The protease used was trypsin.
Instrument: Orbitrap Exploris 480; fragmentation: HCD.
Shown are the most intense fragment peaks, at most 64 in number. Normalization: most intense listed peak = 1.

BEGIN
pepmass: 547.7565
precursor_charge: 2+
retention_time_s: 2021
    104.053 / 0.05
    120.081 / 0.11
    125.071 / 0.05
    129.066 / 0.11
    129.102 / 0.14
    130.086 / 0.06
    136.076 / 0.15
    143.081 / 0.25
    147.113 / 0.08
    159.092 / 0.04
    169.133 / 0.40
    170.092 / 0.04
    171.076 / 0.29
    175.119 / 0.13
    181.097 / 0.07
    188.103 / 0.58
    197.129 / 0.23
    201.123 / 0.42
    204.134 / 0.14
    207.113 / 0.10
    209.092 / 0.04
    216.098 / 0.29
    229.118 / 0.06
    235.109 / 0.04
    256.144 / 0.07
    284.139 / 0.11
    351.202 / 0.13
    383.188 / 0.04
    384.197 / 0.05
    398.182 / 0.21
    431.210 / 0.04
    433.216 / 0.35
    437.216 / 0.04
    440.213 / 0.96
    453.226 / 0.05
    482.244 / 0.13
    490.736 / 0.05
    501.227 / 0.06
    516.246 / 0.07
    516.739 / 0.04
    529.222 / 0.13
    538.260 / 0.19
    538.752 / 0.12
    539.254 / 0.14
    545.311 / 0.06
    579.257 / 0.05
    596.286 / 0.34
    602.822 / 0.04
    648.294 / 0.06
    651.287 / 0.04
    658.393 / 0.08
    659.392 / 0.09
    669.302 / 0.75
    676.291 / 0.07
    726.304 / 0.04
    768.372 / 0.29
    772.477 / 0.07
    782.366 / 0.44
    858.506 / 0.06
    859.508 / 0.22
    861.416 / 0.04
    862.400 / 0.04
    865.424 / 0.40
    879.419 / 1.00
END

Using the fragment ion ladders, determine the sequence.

A precursor at m/z 547.7565 with charge 2+ means a neutral mass of 1093.498 Da.

y ladder (C-terminus first), start = water + proton (19.018):
y1 147.113: +128.095 = K
y2 204.134: +57.021 = G
y3 351.202: +147.068 = F
y4 482.244: +131.042 = M
y5 596.286: +114.042 = N
y6 782.366: +186.080 = W
y7 879.419: +97.053 = P
Gap between the last y ion and the whole peptide (MH+): 215.09 = perhaps N + T, or Q + S (order unknown)

The steps fix <215.09>PWNMFGK, where a mass stands for residues that they leave open.

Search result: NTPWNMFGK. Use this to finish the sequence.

Gap 215.09 -> NT (215.091)
Whole peptide: calculated 1093.502 Da, measured 1093.498.

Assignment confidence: probable
Assignments:
147.113,y1
204.134,y2
351.202,y3
482.244,y4
596.286,y5
782.366,y6
879.419,y7
440.213,y7 2+
490.736,y8 2+
216.098,b2
129.102,y1-H2O
130.086,y1-NH3
579.257,y5-NH3
862.400,y7-NH3
726.304,b6-H2O
188.103,a2
538.752,prec-H2O 2+
256.144,internal-PW-CO
284.139,internal-PW
398.182,internal-PWN
529.222,internal-PWNM
676.291,internal-PWNMF
104.053,imm. M
120.081,imm. F
159.092,imm. W
539.254,prec-H2O 2+ 13C